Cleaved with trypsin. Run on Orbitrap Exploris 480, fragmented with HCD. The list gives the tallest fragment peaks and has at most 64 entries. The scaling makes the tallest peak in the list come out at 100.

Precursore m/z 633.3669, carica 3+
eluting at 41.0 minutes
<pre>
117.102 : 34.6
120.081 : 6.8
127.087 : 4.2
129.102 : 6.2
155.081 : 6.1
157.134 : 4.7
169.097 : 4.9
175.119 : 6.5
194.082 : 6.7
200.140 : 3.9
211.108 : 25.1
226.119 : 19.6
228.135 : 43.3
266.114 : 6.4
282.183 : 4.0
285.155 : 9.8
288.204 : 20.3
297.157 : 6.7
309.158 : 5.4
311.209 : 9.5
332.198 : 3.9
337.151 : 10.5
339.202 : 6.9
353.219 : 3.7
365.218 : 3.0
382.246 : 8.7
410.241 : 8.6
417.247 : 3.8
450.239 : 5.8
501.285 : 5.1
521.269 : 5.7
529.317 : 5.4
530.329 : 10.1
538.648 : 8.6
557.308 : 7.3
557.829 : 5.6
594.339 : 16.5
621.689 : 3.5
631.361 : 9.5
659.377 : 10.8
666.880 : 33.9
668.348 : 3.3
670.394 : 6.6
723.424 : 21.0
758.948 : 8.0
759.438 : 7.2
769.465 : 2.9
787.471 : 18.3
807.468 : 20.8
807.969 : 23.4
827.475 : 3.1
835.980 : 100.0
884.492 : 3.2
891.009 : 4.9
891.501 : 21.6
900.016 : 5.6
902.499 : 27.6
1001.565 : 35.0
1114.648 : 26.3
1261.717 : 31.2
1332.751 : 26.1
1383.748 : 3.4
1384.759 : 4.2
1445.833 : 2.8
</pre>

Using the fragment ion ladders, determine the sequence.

Precursor m/z 633.3669 at 3+ works out to 1897.079 Da neutral mass.

Stepping through the y ions from the C-terminus, beginning from water plus a proton (19.018):
y1 175.119: +156.101 = R
y2 288.204: +113.085 = L/I
y3 417.247: +129.043 = E
y4 530.329: +113.082 = L/I
y5 659.377: +129.048 = E
y6 787.471: +128.094 = K
y7 902.499: +115.028 = D
y8 1001.565: +99.066 = V
y9 1114.648: +113.083 = L/I
y10 1261.717: +147.069 = F
y11 1332.751: +71.034 = A
y12 1445.833: +113.082 = L/I
From the last y ion up to MH+: 452.25 = an unread stretch

Beginning at a proton (1.007), read the b ions from the N-terminus:
b2 228.135: +227.128 = a gap that may be A + R, or L/I + N, or Q + V (this step gives no order)
b3 285.155: +57.020 = G

From b 285.155, y 1445.833 and the neutral mass: 168.11 = a gap that may be A + P (this step gives no order)

The steps fix [227.128]G[168.11]LAFLVDKELELR, where a mass stands for residues that they leave open. Read L as L or I.

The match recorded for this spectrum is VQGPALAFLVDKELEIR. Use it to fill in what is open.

VQ weighs 227.127, for the gap of 227.128.
PA weighs 168.090, for the gap of 168.11.
Its calculated mass is 1897.067 Da, and the precursor gives 1897.079.

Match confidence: 0.99
Ions assigned: y_1 (175.119) | y_2 (288.204) | y_3 (417.247) | y_4 (530.329) | y_5 (659.377) | y_6 (787.471) | y_7 (902.499) | y_8 (1001.565) | y_8(2+) (501.285) | y_9 (1114.648) | y_9(2+) (557.829) | y_10 (1261.717) | y_10(2+) (631.361) | y_11 (1332.751) | y_11(2+) (666.880) | y_12 (1445.833) | y_12(2+) (723.424) | y_13(2+) (758.948) | y_14(2+) (807.468) | y_14(3+) (538.648) | y_15(2+) (835.980) | y_16(2+) (900.016) | b_2 (228.135) | b_3 (285.155) | y_6-18 (769.465) | y_7-18 (884.492) | y_15-17(2+) (827.475) | y_16-18(2+) (891.009) | y_16-17(2+) (891.501) | b_2-17 (211.108) | a_2 (200.140) | internal GP-28 (127.087) | internal GP (155.081) | internal PA (169.097) | internal GPA (226.119) | internal PAL (282.183) | internal LAF (332.198) | internal GPAL (339.202) | internal PALA (353.219) | immonium F (120.081) | y_14(2+)+i (807.969)